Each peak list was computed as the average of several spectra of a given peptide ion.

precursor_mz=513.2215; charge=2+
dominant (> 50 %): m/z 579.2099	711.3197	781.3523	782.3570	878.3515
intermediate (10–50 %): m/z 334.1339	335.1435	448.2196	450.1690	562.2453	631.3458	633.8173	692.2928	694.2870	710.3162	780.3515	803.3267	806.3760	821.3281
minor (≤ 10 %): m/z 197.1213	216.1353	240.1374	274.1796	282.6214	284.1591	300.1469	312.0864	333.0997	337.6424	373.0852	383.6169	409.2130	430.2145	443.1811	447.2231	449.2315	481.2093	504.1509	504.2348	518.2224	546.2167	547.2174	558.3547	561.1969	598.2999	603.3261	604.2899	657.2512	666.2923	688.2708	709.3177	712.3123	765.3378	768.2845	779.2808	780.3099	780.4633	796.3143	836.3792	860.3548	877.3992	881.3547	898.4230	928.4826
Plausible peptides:
1. FGELEDC(cam)R - 99%
Calculated mass: 1024.4284 Da | Backbone bonds with an ion: 6 of 7
Peaks accounted for: 878.3515 -> y7; 579.2099 -> y4; 692.2928 -> y5; 821.3281 -> y6; 335.1435 -> y2; 450.1690 -> y3; 334.1339 -> b3; 803.3267 -> y6-H2O; 561.1969 -> y4-H2O; 300.1469 -> int GEL; 337.6424 -> y5-H2O++

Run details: The specimen is from Zea mays. Fragmentation was carried out by CID.